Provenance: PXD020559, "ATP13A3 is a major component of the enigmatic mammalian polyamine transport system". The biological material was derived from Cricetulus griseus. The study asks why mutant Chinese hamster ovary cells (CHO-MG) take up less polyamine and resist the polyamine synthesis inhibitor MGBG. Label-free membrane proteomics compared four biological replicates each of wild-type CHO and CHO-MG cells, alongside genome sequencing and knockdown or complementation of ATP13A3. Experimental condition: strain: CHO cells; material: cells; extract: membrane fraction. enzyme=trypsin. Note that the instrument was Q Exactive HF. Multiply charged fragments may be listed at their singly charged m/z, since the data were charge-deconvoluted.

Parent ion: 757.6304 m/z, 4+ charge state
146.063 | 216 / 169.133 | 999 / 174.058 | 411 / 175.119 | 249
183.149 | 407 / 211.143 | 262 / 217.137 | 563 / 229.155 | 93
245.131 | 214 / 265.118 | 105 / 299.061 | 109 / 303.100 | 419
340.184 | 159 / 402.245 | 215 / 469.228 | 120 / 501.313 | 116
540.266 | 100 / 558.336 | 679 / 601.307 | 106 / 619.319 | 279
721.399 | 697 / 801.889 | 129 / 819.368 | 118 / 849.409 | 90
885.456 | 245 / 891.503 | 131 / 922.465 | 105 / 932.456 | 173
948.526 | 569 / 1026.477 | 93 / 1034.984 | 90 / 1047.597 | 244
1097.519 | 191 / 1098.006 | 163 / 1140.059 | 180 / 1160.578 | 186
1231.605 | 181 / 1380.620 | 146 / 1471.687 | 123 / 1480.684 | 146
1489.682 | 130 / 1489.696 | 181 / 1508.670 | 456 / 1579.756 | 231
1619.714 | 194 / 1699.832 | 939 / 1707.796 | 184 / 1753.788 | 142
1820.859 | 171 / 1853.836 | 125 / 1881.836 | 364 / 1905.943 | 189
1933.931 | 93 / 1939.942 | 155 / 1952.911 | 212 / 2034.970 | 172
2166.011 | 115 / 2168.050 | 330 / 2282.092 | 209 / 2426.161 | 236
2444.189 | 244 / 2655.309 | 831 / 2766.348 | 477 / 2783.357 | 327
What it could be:
1. LMEPIYLVEIQC[Carbamidomethyl]PEQVVGGIYGVLNR with a calcium ion in place of two protons (+37.947 Da) (unlocalised) - 90%
Measured neutral mass: 3026.492 Da
Fragment ions:
146.063 | 216 <?> / 169.133 | 999 <?> / 174.058 | 411 <?> / 175.119 | 249 <y1>
183.149 | 407 <?> / 211.143 | 262 <?> / 217.137 | 563 <a2> / 229.155 | 93 <?>
245.131 | 214 <b2> / 265.118 | 105 <?> / 299.061 | 109 <?> / 303.100 | 419 <?>
340.184 | 159 <internal EPI> / 402.245 | 215 <y3> / 469.228 | 120 <?> / 501.313 | 116 <y4>
540.266 | 100 <?> / 558.336 | 679 <y5> / 601.307 | 106 <?> / 619.319 | 279 <?>
721.399 | 697 <y6> / 801.889 | 129 <?> / 819.368 | 118 <?> / 849.409 | 90 <?>
885.456 | 245 <?> / 891.503 | 131 <y8> / 922.465 | 105 <?> / 932.456 | 173 <?>
948.526 | 569 <y9> / 1026.477 | 93 <y18-NH3(2+)> / 1034.984 | 90 <y18(2+)> / 1047.597 | 244 <y10>
1097.519 | 191 <?> / 1098.006 | 163 <?> / 1140.059 | 180 <?> / 1160.578 | 186 <?>
1231.605 | 181 <?> / 1380.620 | 146 <?> / 1471.687 | 123 <?> / 1480.684 | 146 <?>
1489.682 | 130 <?> / 1489.696 | 181 <?> / 1508.670 | 456 <?> / 1579.756 | 231 <?>
1619.714 | 194 <?> / 1699.832 | 939 <?> / 1707.796 | 184 <?> / 1753.788 | 142 <b14>
1820.859 | 171 <?> / 1853.836 | 125 <a15> / 1881.836 | 364 <b15> / 1905.943 | 189 <?>
1933.931 | 93 <?> / 1939.942 | 155 <y17> / 1952.911 | 212 <?> / 2034.970 | 172 <?>
2166.011 | 115 <?> / 2168.050 | 330 <y19> / 2282.092 | 209 <?> / 2426.161 | 236 <y21-H2O>
2444.189 | 244 <y21> / 2655.309 | 831 <?> / 2766.348 | 477 <y24-NH3> / 2783.357 | 327 <y24>